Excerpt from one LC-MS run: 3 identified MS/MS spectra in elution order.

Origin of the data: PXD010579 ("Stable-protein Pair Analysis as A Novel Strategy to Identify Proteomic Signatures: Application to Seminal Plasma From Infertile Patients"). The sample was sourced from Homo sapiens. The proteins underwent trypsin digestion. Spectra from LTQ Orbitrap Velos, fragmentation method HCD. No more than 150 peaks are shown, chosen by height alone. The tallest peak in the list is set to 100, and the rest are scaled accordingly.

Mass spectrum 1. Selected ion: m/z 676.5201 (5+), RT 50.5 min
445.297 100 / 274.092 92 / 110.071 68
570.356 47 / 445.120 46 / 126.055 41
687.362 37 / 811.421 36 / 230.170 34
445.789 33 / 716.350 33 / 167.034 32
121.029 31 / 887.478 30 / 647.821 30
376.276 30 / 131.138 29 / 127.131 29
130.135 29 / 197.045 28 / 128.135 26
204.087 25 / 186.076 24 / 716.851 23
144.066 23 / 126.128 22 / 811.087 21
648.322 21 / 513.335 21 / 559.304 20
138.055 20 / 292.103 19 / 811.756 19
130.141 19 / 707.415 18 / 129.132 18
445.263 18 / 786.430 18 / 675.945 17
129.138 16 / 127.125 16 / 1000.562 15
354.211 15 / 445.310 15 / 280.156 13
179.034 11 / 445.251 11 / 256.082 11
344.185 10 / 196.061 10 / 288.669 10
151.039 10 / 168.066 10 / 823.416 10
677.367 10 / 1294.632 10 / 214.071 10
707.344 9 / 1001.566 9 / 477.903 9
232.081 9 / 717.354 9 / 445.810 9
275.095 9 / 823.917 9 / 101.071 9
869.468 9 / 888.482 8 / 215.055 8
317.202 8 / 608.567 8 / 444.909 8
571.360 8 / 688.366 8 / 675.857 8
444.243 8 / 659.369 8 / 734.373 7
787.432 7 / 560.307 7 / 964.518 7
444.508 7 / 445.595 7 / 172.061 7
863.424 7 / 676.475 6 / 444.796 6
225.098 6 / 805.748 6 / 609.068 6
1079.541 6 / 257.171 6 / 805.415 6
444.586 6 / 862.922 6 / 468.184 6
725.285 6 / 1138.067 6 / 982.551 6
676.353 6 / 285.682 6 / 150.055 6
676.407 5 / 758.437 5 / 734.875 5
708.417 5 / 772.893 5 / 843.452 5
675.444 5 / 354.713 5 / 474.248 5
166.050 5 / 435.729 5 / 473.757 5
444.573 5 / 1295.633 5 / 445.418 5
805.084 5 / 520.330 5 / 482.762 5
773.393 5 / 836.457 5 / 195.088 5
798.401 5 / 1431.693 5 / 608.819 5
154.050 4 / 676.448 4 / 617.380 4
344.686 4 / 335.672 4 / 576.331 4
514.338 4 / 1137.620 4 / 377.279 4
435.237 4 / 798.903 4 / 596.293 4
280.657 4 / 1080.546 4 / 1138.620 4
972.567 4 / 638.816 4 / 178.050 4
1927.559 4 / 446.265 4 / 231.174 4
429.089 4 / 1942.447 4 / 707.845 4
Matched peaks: [(376.276, "y1 +K(+229.16)"), (513.335, "y2 +H"), (257.171, "y2(2+)"), (570.356, "y3 +G"), (285.682, "y3(2+)"), (707.415, "y4 +H"), (354.211, "y4(2+)"), (836.457, "y5 +E"), (964.518, "y6 +Q"), (482.762, "y6(2+)"), (1079.541, "y7 +D"), (1294.632, "y9 +SQ"), (647.821, "y9(2+)"), (1431.693, "y10 +H"), (716.350, "y10(2+)"), (477.903, "y10(3+)"), (772.893, "y11(2+) +I"), (823.416, "y12(2+) +T"), (317.202, "b1 +(+229.16)-S"), (445.263, "b2 +Q"), (559.304, "b3 +N"), (687.362, "b4 +Q"), (786.430, "b5 +V"), (887.478, "b6 +T"), (1000.562, "b7 +I"), (1137.620, "b8 +H"), (734.373, "b11(2+) +SQD"), (798.401, "b12(2+) +Q"), (862.922, "b13(2+) +E"), (473.757, "y6-18(2+)"), (474.248, "y6-17(2+)"), (638.816, "y9-18(2+)"), (707.344, "y10-18(2+)"), (869.468, "b6-18"), (982.551, "b7-18"), (659.369, "a4"), (758.437, "a5"), (972.567, "a7"), (138.055, "oxonium HexNAc fragment"), (144.066, "oxonium HexNAc fragment"), (168.066, "oxonium HexNAc-2H2O"), (186.076, "oxonium HexNAc-H2O"), (204.087, "oxonium HexNAc"), (274.092, "oxonium NeuAc-H2O"), (292.103, "oxonium NeuAc"), (608.567, "Y0(4+)"), (811.087, "Y0(3+)"), (195.088, "int. HG"), (225.098, "int. HS"), (468.184, "int. HSQD"), (101.071, "imm Q"), (110.071, "imm H"), (230.170, "intact tag"), (126.128, "reporter ion"), (127.125, "reporter ion"), (127.131, "reporter ion"), (128.135, "reporter ion"), (129.132, "reporter ion"), (129.138, "reporter ion"), (130.135, "reporter ion"), (130.141, "reporter ion"), (131.138, "reporter ion"), (231.174, "intact tag iso1"), (275.095, "oxonium NeuAc-H2O iso1"), (354.713, "y4(2+) iso1"), (377.279, "y1 iso1"), (514.338, "y2 iso1"), (560.307, "b3 iso1"), (571.360, "y3 iso1"), (608.819, "Y0(4+) iso1"), (609.068, "Y0(4+) iso2"), (648.322, "y9(2+) iso1"), (688.366, "b4 iso1"), (707.845, "y10-18(2+) iso1"), (708.417, "y4 iso1"), (716.851, "y10(2+) iso1"), (717.354, "y10(2+) iso2"), (734.875, "b11(2+) iso1"), (773.393, "y11(2+) iso1"), (787.432, "b5 iso1"), (798.903, "b12(2+) iso1"), (811.421, "Y0(3+) iso1"), (811.756, "Y0(3+) iso2"), (823.917, "y12(2+) iso1"), (863.424, "b13(2+) iso1"), (888.482, "b6 iso1"), (1001.566, "b7 iso1"), (1080.546, "y7 iso1"), (1138.620, "b8 iso1"), (1295.633, "y9 iso1")]
Call: (+229.16)-SQNQVTIHSQDQEHGHK(+229.16) plus O-linked sugar of composition HexNAc1Hex1NeuAc2 (+947.323 Da), site not determined
Match confidence: high, 90%

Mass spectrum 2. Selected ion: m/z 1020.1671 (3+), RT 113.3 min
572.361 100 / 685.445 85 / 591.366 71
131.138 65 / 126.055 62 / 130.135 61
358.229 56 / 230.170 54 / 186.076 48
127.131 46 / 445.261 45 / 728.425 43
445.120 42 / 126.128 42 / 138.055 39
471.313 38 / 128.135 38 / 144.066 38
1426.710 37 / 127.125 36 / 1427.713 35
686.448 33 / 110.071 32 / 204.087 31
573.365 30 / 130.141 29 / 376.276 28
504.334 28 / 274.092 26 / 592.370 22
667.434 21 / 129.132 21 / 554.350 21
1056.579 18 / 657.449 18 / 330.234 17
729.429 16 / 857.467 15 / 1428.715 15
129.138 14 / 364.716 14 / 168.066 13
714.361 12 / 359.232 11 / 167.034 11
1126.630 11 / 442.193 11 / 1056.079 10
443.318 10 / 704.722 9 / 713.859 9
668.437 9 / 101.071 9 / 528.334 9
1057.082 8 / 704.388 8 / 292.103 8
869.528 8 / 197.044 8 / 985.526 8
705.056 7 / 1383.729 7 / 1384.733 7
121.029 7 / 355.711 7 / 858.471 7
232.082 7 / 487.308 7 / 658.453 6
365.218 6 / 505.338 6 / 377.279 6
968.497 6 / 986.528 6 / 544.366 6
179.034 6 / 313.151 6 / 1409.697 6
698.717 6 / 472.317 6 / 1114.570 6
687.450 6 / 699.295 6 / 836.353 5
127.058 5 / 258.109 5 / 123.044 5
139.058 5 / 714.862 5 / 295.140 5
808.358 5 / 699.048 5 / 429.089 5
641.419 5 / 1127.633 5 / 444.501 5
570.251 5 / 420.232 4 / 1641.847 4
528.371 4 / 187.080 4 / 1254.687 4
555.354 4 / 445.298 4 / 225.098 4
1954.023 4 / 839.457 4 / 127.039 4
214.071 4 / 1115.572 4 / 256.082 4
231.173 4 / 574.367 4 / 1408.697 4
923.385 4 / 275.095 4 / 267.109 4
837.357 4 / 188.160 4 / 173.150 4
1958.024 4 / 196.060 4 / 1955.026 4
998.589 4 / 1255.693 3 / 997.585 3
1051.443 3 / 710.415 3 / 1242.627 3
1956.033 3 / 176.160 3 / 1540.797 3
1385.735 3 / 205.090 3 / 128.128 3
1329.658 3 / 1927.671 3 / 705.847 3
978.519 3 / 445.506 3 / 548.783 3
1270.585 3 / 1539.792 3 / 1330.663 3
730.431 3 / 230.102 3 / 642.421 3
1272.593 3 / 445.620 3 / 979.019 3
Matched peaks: [(376.276, "y1 +K(+229.16)"), (504.334, "y2 +Q"), (591.366, "y3 +S"), (728.425, "y4 +H"), (364.716, "y4(2+)"), (857.467, "y5 +E"), (985.526, "y6 +Q"), (1114.570, "y7 +E"), (1242.627, "y8 +Q"), (1329.658, "y9 +S"), (1426.710, "y10 +P"), (713.859, "y10(2+)"), (1539.792, "y11 +I"), (358.229, "b1 +(+229.16)-Q"), (471.313, "b2 +I"), (572.361, "b3 +T"), (685.445, "b4 +I"), (869.528, "b6 +PS"), (997.585, "b7 +Q"), (1126.630, "b8 +E"), (1254.687, "b9 +Q"), (1383.729, "b10 +E"), (487.308, "y2-17"), (710.415, "y4-18"), (355.711, "y4-18(2+)"), (839.457, "y5-18"), (420.232, "y5-18(2+)"), (968.497, "y6-17"), (548.783, "y7-18(2+)"), (1408.697, "y10-18"), (1409.697, "y10-17"), (554.350, "b3-18"), (667.434, "b4-18"), (330.234, "a1"), (443.318, "a2"), (544.366, "a3"), (657.449, "a4"), (138.055, "oxonium HexNAc fragment"), (144.066, "oxonium HexNAc fragment"), (168.066, "oxonium HexNAc-2H2O"), (186.076, "oxonium HexNAc-H2O"), (204.087, "oxonium HexNAc"), (274.092, "oxonium NeuAc-H2O"), (292.103, "oxonium NeuAc"), (704.388, "Y0(3+)"), (1056.079, "Y0(2+)"), (225.098, "int. HS"), (258.109, "int. QE"), (267.109, "int. EH"), (295.140, "int. PSQ-18"), (313.151, "int. PSQ"), (442.193, "int. PSQE"), (570.251, "int. PSQEQ"), (699.295, "int. PSQEQE"), (101.071, "imm Q"), (110.071, "imm H"), (230.170, "intact tag"), (126.128, "reporter ion"), (127.125, "reporter ion"), (127.131, "reporter ion"), (128.128, "reporter ion"), (128.135, "reporter ion"), (129.132, "reporter ion"), (129.138, "reporter ion"), (130.135, "reporter ion"), (130.141, "reporter ion"), (131.138, "reporter ion"), (139.058, "oxonium HexNAc fragment iso1"), (187.080, "oxonium HexNAc-H2O iso1"), (205.090, "oxonium HexNAc iso1"), (231.173, "intact tag iso1"), (275.095, "oxonium NeuAc-H2O iso1"), (359.232, "b1 iso1"), (365.218, "y4(2+) iso1"), (377.279, "y1 iso1"), (472.317, "b2 iso1"), (505.338, "y2 iso1"), (555.354, "b3-18 iso1"), (573.365, "b3 iso1"), (574.367, "b3 iso2"), (592.370, "y3 iso1"), (658.453, "a4 iso1"), (668.437, "b4-18 iso1"), (686.448, "b4 iso1"), (687.450, "b4 iso2"), (704.722, "Y0(3+) iso1"), (705.056, "Y0(3+) iso2"), (714.361, "y10(2+) iso1"), (714.862, "y10(2+) iso2"), (729.429, "y4 iso1"), (730.431, "y4 iso2"), (858.471, "y5 iso1"), (986.528, "y6 iso1"), (998.589, "b7 iso1"), (1056.579, "Y0(2+) iso1"), (1057.082, "Y0(2+) iso2"), (1115.572, "y7 iso1"), (1127.633, "b8 iso1"), (1255.693, "b9 iso1"), (1330.663, "y9 iso1"), (1384.733, "b10 iso1"), (1385.735, "b10 iso2"), (1427.713, "y10 iso1"), (1428.715, "y10 iso2"), (1540.797, "y11 iso1")]
Call: (+229.16)-QITIPSQEQEHSQK(+229.16) with O-linked sugar of composition HexNAc1Hex1NeuAc2 (+947.323 Da) (unlocalised)
Match confidence: high, 90%

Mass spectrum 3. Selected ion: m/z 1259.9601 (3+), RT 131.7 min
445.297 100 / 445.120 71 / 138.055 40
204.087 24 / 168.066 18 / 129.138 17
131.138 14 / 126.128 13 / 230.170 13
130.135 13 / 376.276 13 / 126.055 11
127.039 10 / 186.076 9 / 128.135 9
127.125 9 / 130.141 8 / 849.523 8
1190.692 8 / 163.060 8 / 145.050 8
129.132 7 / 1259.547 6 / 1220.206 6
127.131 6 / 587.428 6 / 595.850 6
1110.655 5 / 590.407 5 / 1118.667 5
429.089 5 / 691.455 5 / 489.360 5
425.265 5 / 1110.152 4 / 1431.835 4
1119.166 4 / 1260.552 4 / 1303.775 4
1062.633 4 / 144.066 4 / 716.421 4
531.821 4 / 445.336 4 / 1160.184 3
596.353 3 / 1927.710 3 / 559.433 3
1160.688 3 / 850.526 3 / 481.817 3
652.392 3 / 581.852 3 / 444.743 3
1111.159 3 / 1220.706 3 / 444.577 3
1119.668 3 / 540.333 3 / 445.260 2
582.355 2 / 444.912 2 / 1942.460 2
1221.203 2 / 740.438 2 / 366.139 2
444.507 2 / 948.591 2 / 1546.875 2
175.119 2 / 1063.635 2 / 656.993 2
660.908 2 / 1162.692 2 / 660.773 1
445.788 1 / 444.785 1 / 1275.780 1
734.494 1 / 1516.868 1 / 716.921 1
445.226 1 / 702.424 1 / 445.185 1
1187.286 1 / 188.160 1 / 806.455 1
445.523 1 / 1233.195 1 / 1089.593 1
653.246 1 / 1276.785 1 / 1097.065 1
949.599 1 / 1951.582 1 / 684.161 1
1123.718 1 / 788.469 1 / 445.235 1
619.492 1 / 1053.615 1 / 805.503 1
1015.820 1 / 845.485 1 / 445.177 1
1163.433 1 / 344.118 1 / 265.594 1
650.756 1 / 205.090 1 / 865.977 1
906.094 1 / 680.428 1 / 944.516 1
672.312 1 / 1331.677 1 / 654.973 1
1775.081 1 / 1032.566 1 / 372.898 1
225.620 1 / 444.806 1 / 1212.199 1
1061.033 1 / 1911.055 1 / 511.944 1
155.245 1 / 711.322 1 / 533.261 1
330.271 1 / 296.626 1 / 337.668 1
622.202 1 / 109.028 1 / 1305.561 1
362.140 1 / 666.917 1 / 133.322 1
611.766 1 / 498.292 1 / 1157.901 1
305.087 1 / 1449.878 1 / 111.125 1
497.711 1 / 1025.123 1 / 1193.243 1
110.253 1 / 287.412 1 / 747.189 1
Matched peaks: [(376.276, "y1 +K(+229.16)"), (489.360, "y2 +I"), (590.407, "y3 +T"), (691.455, "y4 +T"), (805.503, "y5 +N"), (587.428, "b1 +(+229.16)-K(+229.16)"), (734.494, "b2 +F"), (849.523, "b3 +D"), (425.265, "b3(2+)"), (948.591, "b4 +V"), (1062.633, "b5 +N"), (531.821, "b5(2+)"), (1190.692, "b6 +Q"), (595.850, "b6(2+)"), (1303.775, "b7 +L"), (652.392, "b7(2+)"), (1431.835, "b8 +Q"), (716.421, "b8(2+)"), (788.469, "y5-17"), (865.977, "b11-17(2+)"), (559.433, "a1"), (1162.692, "a6"), (1275.780, "a7"), (138.055, "oxonium HexNAc fragment"), (144.066, "oxonium HexNAc fragment"), (168.066, "oxonium HexNAc-2H2O"), (186.076, "oxonium HexNAc-H2O"), (204.087, "oxonium HexNAc"), (366.139, "oxonium HexHexNAc"), (1118.667, "Y0(2+)"), (1220.206, "Y1(2+)"), (230.170, "intact tag"), (126.128, "reporter ion"), (127.125, "reporter ion"), (127.131, "reporter ion"), (128.135, "reporter ion"), (129.132, "reporter ion"), (129.138, "reporter ion"), (130.135, "reporter ion"), (130.141, "reporter ion"), (131.138, "reporter ion"), (205.090, "oxonium HexNAc iso1"), (596.353, "b6(2+) iso1"), (716.921, "b8(2+) iso1"), (850.526, "b3 iso1"), (949.599, "b4 iso1"), (1063.635, "b5 iso1"), (1119.166, "Y0(2+) iso1"), (1119.668, "Y0(2+) iso2"), (1220.706, "Y1(2+) iso1"), (1221.203, "Y1(2+) iso2"), (1276.785, "a7 iso1")]
Call: (+229.16)-K(+229.16)FDVNQLQN(+1540.53)TTIK(+229.16) at M+1
Match confidence: high, 90%
Backbone bonds with an ion: 12 of 12; Protein: Angiotensin-converting enzyme (ACE, P12821); Residues whose order the peaks leave open: none